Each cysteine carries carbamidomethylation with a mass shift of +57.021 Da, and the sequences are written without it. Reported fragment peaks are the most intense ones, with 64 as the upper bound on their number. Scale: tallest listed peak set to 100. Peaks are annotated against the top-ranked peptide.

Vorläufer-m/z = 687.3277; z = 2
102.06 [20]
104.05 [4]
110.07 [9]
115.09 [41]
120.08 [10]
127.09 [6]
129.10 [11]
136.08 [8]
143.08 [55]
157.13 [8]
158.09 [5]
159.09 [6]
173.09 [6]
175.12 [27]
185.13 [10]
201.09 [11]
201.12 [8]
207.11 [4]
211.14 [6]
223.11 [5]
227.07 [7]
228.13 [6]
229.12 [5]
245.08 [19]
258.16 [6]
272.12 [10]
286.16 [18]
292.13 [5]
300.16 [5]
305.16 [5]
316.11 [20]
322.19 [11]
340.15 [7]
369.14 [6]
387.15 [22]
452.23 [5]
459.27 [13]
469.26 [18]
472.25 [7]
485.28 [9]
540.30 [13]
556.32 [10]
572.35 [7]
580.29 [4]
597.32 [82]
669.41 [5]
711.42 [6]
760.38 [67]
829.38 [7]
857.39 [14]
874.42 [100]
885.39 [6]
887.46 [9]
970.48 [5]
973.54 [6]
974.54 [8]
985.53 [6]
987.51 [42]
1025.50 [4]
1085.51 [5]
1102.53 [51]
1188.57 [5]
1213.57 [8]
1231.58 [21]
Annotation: y1 (175.12), y2 (322.19), y3 (469.26), y4 (540.30), y5 (597.32), y6 (760.38), y7 (874.42), y8 (987.51), y9 (1102.53), y10 (1231.58), b2 (143.08), b3 (272.12), b4 (387.15), y1-NH3 (158.09), y2-NH3 (305.16), y3-NH3 (452.23), y5-NH3 (580.29), y7-NH3 (857.39), y8-NH3 (970.48), y9-NH3 (1085.51), y10-H2O (1213.57), b4-H2O (369.14), a2 (115.09), internal AE-CO (173.09), internal AE (201.09), internal DL-CO (201.12), internal ED-H2O (227.07), internal LN (228.13), internal DL (229.12), internal ED (245.08), internal YGA (292.13), internal AED (316.11), imm. E (102.06), imm. F (120.08), imm. Y (136.08)
Candidate peptides:
1) AAEDLNYGAFFR (confidence 99%)
Chemical formula: C63H88N16O19
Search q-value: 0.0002
Source protein: Pyrimidine monooxygenase RutA (rutA, A0ABY3YWV0)
Residues: 27-38
Species: Streptomyces rimosus
Precursor neutral mass: 1372.641 Da

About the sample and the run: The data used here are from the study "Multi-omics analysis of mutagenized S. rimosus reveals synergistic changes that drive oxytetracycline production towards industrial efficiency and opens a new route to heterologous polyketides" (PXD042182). The sample was taken from Streptomyces rimosus subsp. rimosus. Sample details: material: cells. The proteins underwent trypsin digestion. The spectra were recorded on Q Exactive HF. Multiply charged fragments may be listed at their singly charged m/z, since the data were charge-deconvoluted.